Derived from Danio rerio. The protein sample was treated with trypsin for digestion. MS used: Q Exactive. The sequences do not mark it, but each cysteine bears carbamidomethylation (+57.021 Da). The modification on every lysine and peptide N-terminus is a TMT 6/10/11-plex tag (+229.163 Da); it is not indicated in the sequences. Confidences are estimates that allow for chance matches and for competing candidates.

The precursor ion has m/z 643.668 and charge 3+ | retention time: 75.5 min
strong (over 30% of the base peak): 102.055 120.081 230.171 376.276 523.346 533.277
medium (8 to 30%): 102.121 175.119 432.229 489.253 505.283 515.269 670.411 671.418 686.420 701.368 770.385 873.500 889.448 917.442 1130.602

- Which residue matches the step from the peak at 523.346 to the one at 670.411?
  A gap of 147.065 fits phenylalanine (F), residue mass 147.068.

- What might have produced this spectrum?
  {"DSTPASEVQDFFK": "confident, 99%"}

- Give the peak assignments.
  376.276 y1 +K | 523.346 y2 +F | 670.411 y3 +F | 432.229 b2 +DS | 533.277 b3 +T | 701.368 b5 +PA | 917.442 b7 +SE | 515.269 b3-H2O | 770.385 b6-H2O | 505.283 a3 | 889.448 a7 | 102.055 immonium E | 120.081 immonium F | 230.171 whole tag